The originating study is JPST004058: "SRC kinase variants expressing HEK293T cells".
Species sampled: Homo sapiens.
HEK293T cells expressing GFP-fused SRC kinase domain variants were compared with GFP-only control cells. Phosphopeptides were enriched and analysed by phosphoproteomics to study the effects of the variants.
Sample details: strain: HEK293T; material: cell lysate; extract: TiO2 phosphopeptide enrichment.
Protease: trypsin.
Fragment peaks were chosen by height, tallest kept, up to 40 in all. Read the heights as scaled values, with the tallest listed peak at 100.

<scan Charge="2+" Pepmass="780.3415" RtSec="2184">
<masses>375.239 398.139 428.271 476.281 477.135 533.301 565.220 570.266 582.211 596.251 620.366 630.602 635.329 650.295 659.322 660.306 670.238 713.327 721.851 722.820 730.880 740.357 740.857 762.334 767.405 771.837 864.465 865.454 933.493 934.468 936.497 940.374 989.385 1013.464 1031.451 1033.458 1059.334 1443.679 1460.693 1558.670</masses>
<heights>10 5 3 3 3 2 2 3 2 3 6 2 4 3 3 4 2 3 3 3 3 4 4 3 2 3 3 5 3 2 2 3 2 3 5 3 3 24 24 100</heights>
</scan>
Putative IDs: {"ENGDLS[+79.9663]PFSGTSLR": "high, 90%"}
Molecular formula: C62H99N18O27P
Monoisotopic mass: 1558.6665 Da
Matched intensity: 13%
Observed mass: 1558.668 Da
Fragment assignments: 375.239 y3 | 476.281 y4 | 533.301 y5 | 767.405 y7 | 864.465 y8 | 1031.451 y9 | 933.493 y9-H3PO4 | 1013.464 y9-H2O | 650.295 y12-NH3²⁺ | 771.837 precursor-NH3²⁺